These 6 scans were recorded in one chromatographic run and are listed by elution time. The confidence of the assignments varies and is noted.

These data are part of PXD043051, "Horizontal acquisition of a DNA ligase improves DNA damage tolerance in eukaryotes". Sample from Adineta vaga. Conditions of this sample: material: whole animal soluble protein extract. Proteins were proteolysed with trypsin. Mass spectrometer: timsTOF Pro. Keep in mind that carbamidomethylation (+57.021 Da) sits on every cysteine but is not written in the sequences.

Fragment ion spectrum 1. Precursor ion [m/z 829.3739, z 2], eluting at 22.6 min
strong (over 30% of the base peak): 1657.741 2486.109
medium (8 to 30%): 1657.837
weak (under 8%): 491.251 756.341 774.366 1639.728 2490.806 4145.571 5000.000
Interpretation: YGASTQFEPADCRR [60%]
Peak assignments:
491.251,y3
774.366,y6
1657.741,parent

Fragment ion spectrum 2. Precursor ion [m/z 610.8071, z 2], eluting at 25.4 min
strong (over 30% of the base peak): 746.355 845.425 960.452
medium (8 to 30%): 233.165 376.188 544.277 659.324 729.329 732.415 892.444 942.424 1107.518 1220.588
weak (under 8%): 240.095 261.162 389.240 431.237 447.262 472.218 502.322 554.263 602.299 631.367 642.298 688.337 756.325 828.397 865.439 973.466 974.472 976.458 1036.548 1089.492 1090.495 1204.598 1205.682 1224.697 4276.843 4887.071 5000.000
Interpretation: IFDVSNNQQR [99%]
Elemental formula: C51H81N17O18 | Bond coverage: 6 of 9
Peak assignments:
233.165,a2
261.162,b2
376.188,b3
431.237,y3
472.218,y8-NH3++
544.277,b5-H2O
554.263,y9++
602.299,parent-NH3++
642.298,y5-NH3
659.324,y5
729.329,y6-NH3
746.355,y6
828.397,y7-NH3
845.425,y7
960.452,y8
1090.495,y9-NH3
1107.518,y9

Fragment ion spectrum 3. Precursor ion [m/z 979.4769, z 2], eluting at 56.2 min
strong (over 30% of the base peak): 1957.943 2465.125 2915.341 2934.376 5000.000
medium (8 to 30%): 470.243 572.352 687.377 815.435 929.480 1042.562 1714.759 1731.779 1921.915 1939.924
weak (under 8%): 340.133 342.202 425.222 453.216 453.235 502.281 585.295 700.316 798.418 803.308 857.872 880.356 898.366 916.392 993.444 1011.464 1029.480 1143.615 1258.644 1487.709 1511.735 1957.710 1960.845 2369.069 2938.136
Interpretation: IIDENDDTINQDGNLLR [99%]
Elemental formula: C80H132N24O33 | Bond coverage: 11 of 16
Peak assignments:
342.202,b3
453.235,b4-H2O
572.352,y5
585.295,b5
687.377,y6
700.316,b6
798.418,y7-NH3
815.435,y7
857.872,y15-NH3++
916.392,b8
929.480,y8
1011.464,b9-H2O
1029.480,b9
1042.562,y9
1143.615,y10
1258.644,y11
1487.709,y13
1714.759,y15-NH3
1731.779,y15
1957.943,parent

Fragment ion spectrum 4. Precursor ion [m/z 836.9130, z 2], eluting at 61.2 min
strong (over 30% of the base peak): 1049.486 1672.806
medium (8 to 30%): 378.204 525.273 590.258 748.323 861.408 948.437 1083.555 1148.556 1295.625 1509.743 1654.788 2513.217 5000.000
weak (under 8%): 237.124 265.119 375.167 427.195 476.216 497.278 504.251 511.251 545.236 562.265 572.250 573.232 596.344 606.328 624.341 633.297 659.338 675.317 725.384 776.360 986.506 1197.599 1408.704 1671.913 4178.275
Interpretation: YPNTNPPITYSMFK [99%]
Elemental formula: C78H113N17O22S | Bond coverage: 7 of 13
Peak assignments:
375.167,b3
378.204,internal ITY
427.195,internal PNTN
476.216,b4
562.265,a5
572.250,b5-H2O
573.232,b5-NH3
590.258,b5
659.338,internal PPITYS
675.317,y5
776.360,y6
986.506,y8
1083.555,y9
1197.599,y10
1509.743,y13
1672.806,parent

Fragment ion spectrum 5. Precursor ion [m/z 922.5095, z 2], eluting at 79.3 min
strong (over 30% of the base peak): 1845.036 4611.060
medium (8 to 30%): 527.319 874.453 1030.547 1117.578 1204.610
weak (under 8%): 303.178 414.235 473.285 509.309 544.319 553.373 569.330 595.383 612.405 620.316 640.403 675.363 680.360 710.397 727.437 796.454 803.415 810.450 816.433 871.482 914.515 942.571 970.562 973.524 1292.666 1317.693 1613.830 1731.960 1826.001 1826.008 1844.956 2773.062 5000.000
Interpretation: VLNSLLSSGVAQMAGLGAR [99%]
Elemental formula: C78H138N24O25S | Bond coverage: 13 of 18
Peak assignments:
303.178,y3
414.235,b4
473.285,y5
509.309,b5-H2O
527.319,b5
544.319,y6
612.405,a6
640.403,b6
675.363,y7
727.437,b7
796.454,b8-H2O
803.415,y8
816.433,y17++
871.482,b9
874.453,y9
970.562,b10
973.524,y10
1030.547,y11
1117.578,y12
1204.610,y13
1317.693,y14
1613.830,y17-H2O

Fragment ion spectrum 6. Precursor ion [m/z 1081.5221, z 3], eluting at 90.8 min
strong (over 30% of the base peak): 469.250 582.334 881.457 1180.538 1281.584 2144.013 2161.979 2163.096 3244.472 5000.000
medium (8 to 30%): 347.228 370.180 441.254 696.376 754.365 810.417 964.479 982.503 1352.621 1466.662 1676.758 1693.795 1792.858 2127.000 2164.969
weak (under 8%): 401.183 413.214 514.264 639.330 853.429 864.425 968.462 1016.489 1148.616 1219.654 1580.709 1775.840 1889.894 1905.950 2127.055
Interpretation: YSITREGDKCILIINNATPDDVDEYSIK [90%]
Elemental formula: C140H224N36O50S | Bond coverage: 11 of 27
Peak assignments:
347.228,y3
413.214,internal INNA
639.330,y5
754.365,y6
853.429,y7
968.462,y8
1180.538,y10
1281.584,y11
1352.621,y12
1466.662,y13
1580.709,y14
1676.758,y15-NH3
1693.795,y15